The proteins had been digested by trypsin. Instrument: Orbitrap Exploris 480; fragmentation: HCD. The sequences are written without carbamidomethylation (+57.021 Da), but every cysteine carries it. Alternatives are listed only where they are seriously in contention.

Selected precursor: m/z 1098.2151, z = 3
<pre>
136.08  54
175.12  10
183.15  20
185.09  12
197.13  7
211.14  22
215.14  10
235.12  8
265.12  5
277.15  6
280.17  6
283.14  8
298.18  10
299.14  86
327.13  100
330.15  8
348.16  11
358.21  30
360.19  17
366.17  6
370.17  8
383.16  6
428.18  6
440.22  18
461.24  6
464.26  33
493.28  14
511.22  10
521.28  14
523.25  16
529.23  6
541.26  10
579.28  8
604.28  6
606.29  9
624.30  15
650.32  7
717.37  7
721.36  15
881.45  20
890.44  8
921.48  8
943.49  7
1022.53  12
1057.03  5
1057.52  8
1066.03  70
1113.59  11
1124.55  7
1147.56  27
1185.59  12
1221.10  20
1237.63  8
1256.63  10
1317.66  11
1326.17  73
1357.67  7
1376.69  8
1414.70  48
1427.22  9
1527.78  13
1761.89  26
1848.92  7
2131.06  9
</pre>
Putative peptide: YYITTPIFYPNASPHIGTAYTTVAADAFAR [99%]
Matched intensity: 87%; Bond coverage: 21 of 29; Residues whose order the peaks leave open: P6-I7, P10-A12, P14-H15, T22-V23, A27-A29
Peak labels: 136.08 is imm(Y) | 175.12 is y1 | 183.15 is internal-PI-CO | 185.09 is internal-SP | 197.13 is internal-IT-H2O | 211.14 is internal-PI | 215.14 is internal-IT | 235.12 is internal-PH | 265.12 is internal-YT | 277.15 is internal-YI | 283.14 is internal-PNA | 299.14 is a2 | 327.13 is b2 | 348.16 is internal-YTT-H2O | 358.21 is internal-PIF | 366.17 is internal-YTT | 370.17 is internal-PNAS | 440.22 is b3 | 461.24 is y9++ | 464.26 is y4 | 521.28 is internal-PIFY | 523.25 is b4-H2O | 541.26 is b4 | 579.28 is y5 | 604.28 is internal-PNASPH | 624.30 is b5-H2O | 650.32 is y6 | 721.36 is y7 | 881.45 is y17++ | 921.48 is y9 | 1022.53 is y10 | 1057.03 is y21-H2O++ | 1057.52 is y21-NH3++ | 1066.03 is y21++ | 1147.56 is y22++ | 1185.59 is y11 | 1221.10 is y23++ | 1256.63 is y12 | 1317.66 is y25-NH3++ | 1326.17 is y25++ | 1357.67 is y13 | 1376.69 is y26++ | 1414.70 is y14 | 1427.22 is y27++ | 1527.78 is y15 | 1761.89 is y17 | 1848.92 is y18 | 2131.06 is y21